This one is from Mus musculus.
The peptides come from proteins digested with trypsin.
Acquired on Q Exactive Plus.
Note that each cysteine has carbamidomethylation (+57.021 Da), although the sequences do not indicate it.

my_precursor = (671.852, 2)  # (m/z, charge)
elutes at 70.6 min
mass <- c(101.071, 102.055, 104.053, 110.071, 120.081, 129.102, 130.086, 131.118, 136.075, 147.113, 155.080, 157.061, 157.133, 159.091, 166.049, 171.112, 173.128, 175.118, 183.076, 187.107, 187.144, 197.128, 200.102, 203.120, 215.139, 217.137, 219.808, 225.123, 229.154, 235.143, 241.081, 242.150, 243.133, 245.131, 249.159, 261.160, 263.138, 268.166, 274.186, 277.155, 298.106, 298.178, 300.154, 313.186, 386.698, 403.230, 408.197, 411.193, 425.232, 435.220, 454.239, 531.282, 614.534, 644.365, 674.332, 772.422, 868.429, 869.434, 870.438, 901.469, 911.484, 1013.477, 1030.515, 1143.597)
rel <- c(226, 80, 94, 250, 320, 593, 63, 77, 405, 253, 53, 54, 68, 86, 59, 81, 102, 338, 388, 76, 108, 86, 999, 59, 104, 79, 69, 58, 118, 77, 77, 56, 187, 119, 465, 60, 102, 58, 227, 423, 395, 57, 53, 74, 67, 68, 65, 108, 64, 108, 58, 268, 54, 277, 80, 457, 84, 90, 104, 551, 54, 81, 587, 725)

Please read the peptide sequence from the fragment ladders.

The neutral mass is 1341.689 Da for the 2+ precursor at m/z 671.852.

For the y series, read from the C-terminus and start from water plus a proton (19.018):
y1 175.118: +156.100 = R
y2 274.186: +99.068 = V
y3 403.230: +129.044 = E
y4 531.282: +128.052 = Q
y5 644.365: +113.083 = L/I
y6 772.422: +128.057 = Q
y7 901.469: +129.047 = E
y8 1030.515: +129.046 = E
y9 1143.597: +113.082 = L/I
The gap from the last y ion to the whole peptide (MH+) is 199.10, which corresponds to a gap consistent with A + Q

b series (read from the N-terminus; start 1.007, a proton):
b2 200.102: +199.095 = a gap consistent with A + Q
b3 313.186: +113.084 = L/I

Together the steps give <gap 199.095>LEEQLQEVR, with each open stretch written as its mass. Mass does not tell L from I, so L stands for either.

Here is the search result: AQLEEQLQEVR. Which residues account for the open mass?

199.095 = AQ (calculated 199.096)
Peptide mass: 1341.689 Da (calculated).

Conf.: almost certain
Identified fragments: immonium Q at 101.07, immonium E at 102.06, y1 at 175.12, b2-NH3 at 183.08, b2 at 200.10, int(LE-CO) at 215.14, int(LE-H2O) at 225.12, int(QL) at 242.15, int(LE) at 243.13, y2 at 274.19, b3 at 313.19, y3 at 403.23, y4 at 531.28, y5 at 644.37, y6 at 772.42, y7 at 901.47, y8-NH3 at 1013.48, y8 at 1030.52, y9 at 1143.60